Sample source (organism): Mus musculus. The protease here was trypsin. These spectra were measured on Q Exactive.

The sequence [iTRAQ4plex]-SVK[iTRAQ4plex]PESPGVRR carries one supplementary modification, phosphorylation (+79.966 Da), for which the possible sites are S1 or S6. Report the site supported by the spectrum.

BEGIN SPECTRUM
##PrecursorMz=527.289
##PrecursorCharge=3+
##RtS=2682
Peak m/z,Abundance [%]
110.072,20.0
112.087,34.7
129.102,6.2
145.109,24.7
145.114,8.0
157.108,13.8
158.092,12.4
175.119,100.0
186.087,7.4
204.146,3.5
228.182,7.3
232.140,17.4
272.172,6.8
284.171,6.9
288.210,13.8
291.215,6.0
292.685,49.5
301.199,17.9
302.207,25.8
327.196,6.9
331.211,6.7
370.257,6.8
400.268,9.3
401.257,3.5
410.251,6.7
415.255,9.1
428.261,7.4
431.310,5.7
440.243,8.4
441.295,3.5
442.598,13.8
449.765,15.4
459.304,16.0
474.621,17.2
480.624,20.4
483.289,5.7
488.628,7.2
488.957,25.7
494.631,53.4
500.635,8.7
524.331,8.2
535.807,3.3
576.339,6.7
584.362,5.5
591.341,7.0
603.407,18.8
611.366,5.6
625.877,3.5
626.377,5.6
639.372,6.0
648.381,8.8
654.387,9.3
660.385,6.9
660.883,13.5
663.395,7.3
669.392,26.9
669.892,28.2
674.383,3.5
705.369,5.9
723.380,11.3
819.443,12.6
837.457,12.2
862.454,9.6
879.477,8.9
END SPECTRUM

The residue carrying it is S6: [iTRAQ4plex]-SVK[iTRAQ4plex]PES[Phospho]PGVRR. The assignment to S6 agrees with b1 at 232.140, b3²⁺ at 302.207 and b3 at 603.407, while the assignment to S1 does not.

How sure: confident, 99%
Annotated peaks: [(112.087, "imm. R-NH3"), (145.109, "intact tag"), (157.108, "y1-H2O"), (158.092, "y1-NH3"), (175.119, "y1"), (204.146, "a1"), (232.140, "b1"), (284.171, "y5-NH3²⁺"), (292.685, "y5²⁺"), (302.207, "b3²⁺"), (327.196, "y6-H3PO4²⁺"), (331.211, "b2"), (370.257, "internal-K[iTRAQ4plex]P"), (410.251, "internal-PGVR"), (415.255, "b5²⁺"), (440.243, "y8-H3PO4²⁺"), (449.765, "b6-H3PO4²⁺"), (494.631, "prec-H3PO4³⁺"), (576.339, "b9-H3PO4²⁺"), (584.362, "y5"), (603.407, "b3"), (625.877, "y10-H3PO4²⁺"), (654.387, "b10-H3PO4²⁺"), (879.477, "y8-H3PO4")]